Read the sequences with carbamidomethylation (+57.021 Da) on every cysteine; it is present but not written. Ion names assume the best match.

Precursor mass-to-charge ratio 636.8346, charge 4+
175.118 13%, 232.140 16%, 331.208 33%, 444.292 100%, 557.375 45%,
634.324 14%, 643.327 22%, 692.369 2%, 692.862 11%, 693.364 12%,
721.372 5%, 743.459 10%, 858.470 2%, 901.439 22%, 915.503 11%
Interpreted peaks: 444.29 y4; 557.38 y5; 331.21 y3; 901.44 b18(2+); 643.33 b12(2+); 232.14 y2; 634.32 b12-H2O(2+); 175.12 y1; 693.36 b13(2+) isotope; 915.50 y8; 692.86 b13(2+); 743.46 y6; 721.37 b14(2+)
Interpretation: VGSLKNHTEFTAVGSTGDWILVGR (confidence 90%)
Formula: C113H178N32O35
Calculated mass: 2543.3132 Da
Precursor error: -1.5 ppm
Bonds covered: 10 of 23
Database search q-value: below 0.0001
Source protein: SH3b domain-containing protein (PP_1245, Q88NG4)
Order not shown by the fragments: V1-A12, S15-T16, G17-D18

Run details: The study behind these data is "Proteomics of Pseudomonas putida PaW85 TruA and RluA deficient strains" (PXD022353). The sample is from Pseudomonas putida KT2440. Sample details: strain: PaW85 (KT2440 isogenic); material: whole cells; genotype: truA deletion; medium: M9 glucose + casamino acids; time: mid-log phase. Proteolysis was carried out with trypsin. Instrument: LTQ Orbitrap XL.